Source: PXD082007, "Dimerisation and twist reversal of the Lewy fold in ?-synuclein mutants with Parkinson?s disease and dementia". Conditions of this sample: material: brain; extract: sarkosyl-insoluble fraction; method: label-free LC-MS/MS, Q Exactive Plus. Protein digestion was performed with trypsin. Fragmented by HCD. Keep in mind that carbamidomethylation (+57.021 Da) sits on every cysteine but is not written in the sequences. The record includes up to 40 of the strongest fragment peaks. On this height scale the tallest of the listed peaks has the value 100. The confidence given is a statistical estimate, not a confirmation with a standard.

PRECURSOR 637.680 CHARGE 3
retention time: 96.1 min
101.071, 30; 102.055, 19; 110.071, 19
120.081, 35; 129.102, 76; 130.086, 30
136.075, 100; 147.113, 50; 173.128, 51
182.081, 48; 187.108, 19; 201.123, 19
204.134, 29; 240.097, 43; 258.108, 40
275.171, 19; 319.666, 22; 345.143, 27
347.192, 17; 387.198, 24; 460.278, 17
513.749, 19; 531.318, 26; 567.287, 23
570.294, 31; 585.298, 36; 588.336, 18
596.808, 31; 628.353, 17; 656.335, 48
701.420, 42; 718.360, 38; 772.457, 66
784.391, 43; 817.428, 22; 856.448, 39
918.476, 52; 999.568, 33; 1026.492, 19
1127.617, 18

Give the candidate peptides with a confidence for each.
1) RTEPTAQQNLALQLAEK | near certain, 99%

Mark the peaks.
147.113 is y1 +K, 347.192 is y3 +AE, 460.278 is y4 +L, 588.336 is y5 +Q, 701.420 is y6 +L, 772.457 is y7 +A, 999.568 is y9 +NL, 628.353 is y11^2+ +QQ, 387.198 is b3 +RTE, 585.298 is b5 +PT, 656.335 is b6 +A, 784.391 is b7 +Q, 1026.492 is b9 +QN, 513.749 is b9^2+, 570.294 is b10^2+ +L, 129.102 is y1-H2O, 130.086 is y1-NH3, 567.287 is b5-H2O, 319.666 is b6-H2O^2+, 596.808 is b11-H2O^2+, 101.071 is imm. Q, 102.055 is imm. E

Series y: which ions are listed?
y1, y3, y4, y5, y6, y7, y9 and y11.

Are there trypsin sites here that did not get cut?
Yes; the enzyme missed 1, after R1.

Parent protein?
Eukaryotic translation initiation factor 3 subunit C-like protein (EIF3CL, B5ME19), residues 847 to 863; it is shared, with other genes numbering 1.

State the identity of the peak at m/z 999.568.
You are looking at y9 at m/z 999.568, which corresponds to the last 9 residues (NLALQLAEK), charge 1+.